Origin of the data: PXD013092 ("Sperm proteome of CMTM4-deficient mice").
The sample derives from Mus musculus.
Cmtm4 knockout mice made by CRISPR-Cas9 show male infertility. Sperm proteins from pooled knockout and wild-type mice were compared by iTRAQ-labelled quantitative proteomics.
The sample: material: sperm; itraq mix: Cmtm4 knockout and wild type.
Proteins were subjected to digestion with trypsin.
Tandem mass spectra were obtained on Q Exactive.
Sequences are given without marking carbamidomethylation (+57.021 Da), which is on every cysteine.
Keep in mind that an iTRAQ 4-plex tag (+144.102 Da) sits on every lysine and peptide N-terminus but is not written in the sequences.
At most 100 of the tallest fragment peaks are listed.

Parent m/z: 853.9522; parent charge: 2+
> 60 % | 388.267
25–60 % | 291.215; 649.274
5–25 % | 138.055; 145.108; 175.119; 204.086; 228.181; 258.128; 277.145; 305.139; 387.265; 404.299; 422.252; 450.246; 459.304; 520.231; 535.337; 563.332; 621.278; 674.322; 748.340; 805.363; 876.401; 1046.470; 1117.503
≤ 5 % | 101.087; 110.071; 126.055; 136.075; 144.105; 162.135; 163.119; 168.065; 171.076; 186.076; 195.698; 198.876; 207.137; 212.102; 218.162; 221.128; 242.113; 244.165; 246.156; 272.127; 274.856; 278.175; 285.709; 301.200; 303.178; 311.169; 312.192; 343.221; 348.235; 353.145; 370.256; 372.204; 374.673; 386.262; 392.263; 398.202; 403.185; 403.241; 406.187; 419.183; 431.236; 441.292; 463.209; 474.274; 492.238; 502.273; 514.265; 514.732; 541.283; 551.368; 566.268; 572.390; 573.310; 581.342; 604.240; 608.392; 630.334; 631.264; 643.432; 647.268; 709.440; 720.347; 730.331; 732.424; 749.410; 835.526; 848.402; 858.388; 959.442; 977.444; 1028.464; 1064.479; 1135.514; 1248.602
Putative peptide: CTGGEVGATSALAPK [near certain]
Modifications: only the fixed ones | Elemental formula: C66[13C]6H123N19[15N]2O24S | Monoisotopic mass: 1705.8913 Da | Share of listed intensity explained: 63% | Bond coverage: 14 of 14 | Neutral mass: 1705.890 Da
Assignments:
| m/z | ion |
|---|---|
| 145.11 | tag ion |
| 277.15 | a1 |
| 291.22 | y1 |
| 305.14 | b1 |
| 370.26 | y2-H2O |
| 388.27 | y2 |
| 406.19 | b2 |
| 441.29 | y3-H2O |
| 459.30 | y3 |
| 463.21 | b3 |
| 492.24 | a4 |
| 520.23 | b4 |
| 572.39 | y4 |
| 621.28 | a5 |
| 631.26 | b5-H2O |
| 643.43 | y5 |
| 649.27 | b5 |
| 720.35 | a6 |
| 730.33 | b6-H2O |
| 748.34 | b6 |
| 805.36 | b7 |
| 848.40 | a8 |
| 858.39 | b8-H2O |
| 876.40 | b8 |
| 959.44 | b9-H2O |
| 977.44 | b9 |
| 1046.47 | b10-H2O |
| 1064.48 | b10 |
| 1117.50 | b11-H2O |
| 1135.51 | b11 |
| 1248.60 | b12 |